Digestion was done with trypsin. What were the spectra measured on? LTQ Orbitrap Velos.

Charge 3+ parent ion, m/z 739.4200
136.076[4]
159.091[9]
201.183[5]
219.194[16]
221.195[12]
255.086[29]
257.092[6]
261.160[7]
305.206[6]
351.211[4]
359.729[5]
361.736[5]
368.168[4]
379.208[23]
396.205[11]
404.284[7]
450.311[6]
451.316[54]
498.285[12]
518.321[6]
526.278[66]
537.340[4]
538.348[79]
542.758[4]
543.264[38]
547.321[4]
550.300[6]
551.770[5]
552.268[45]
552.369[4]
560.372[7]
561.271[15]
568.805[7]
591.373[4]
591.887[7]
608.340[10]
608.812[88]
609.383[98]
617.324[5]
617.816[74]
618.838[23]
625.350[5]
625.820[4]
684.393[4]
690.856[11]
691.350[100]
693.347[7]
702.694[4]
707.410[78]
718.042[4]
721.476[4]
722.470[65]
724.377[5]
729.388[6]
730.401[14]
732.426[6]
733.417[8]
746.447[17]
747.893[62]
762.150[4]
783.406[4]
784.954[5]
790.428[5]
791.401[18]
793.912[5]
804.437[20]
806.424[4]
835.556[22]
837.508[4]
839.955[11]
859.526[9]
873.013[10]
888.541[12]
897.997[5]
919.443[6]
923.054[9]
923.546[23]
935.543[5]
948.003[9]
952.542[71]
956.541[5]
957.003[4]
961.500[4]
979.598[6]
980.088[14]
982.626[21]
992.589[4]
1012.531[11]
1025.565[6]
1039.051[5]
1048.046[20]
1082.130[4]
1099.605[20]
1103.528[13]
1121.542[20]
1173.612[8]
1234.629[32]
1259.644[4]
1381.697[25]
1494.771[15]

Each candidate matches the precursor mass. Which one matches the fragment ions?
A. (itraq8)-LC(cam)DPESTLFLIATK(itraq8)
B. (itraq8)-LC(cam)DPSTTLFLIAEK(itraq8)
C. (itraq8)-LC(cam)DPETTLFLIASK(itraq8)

Answer: C
Series b and y, matched ions: 4 for A, 2 for B and 13 for C.

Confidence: 0.99
Annotation:
361.736  y4^2+
451.316  y1
538.348  y2
591.373  y3-H2O
609.383  y3
693.347  b3
722.470  y4
733.417  precursor-H2O^3+
835.556  y5
919.443  b5
982.626  y6
1103.528  b7-H2O
1121.542  b7
1234.629  b8
1381.697  b9
1494.771  b10